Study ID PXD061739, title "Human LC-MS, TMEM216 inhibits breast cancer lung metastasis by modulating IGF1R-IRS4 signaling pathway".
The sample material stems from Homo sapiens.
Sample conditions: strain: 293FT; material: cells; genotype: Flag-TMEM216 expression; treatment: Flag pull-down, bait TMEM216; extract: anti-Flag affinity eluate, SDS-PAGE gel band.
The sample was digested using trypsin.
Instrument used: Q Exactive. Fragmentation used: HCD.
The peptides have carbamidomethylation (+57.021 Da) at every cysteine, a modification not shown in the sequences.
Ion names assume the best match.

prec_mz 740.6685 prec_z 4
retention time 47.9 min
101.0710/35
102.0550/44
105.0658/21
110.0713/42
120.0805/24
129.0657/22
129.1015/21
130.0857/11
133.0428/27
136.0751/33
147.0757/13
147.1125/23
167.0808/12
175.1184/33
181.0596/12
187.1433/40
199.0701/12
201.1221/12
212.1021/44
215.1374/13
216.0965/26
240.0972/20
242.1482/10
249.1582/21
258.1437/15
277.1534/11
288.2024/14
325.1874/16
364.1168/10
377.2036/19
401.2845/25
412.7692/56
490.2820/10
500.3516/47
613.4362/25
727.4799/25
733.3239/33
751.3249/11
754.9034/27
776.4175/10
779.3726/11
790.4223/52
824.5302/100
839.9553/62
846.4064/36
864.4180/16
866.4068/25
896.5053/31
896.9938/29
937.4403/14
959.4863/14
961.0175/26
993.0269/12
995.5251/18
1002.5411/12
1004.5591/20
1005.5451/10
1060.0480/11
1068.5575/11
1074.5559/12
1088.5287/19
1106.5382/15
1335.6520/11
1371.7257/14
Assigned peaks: y1 +R (175.1184), y2 +I (288.2024), y3 +I (401.2845), y4 +V (500.3516), y5 +I (613.4362), y6 +N (727.4799), y7 +P (824.5302), y7^2+ (412.7692), b2 +YI (277.1534), b12 (1371.7257), b13^2+ +H (754.9034), b14^2+ +A (790.4223), b15^2+ +V (839.9553), b16^2+ +I (896.5053), b17^2+ +E (961.0175), b19^2+ +SQ (1068.5575), b18-H2O^2+ (995.5251), b19-NH3^2+ (1060.0480), a2 (249.1582), int SL (201.1221), int PN (212.1021), int SQ (216.0965), int PNI (325.1874), immonium Q (101.0710), immonium E (102.0550), immonium H (110.0713), immonium C(cam) (133.0428), immonium Y (136.0751)
Top hit: YILRPLASCPSLHAVIESQPNIVIIR, probability 99%
Mods: only the fixed ones | Intensity explained: 59% | Bonds covered: 14 of 25 | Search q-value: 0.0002 | From protein: Centromere/kinetochore protein zw10 homolog (ZW10, O43264) | Order taken from the database: Y1-I2, L3-L12, S18-Q19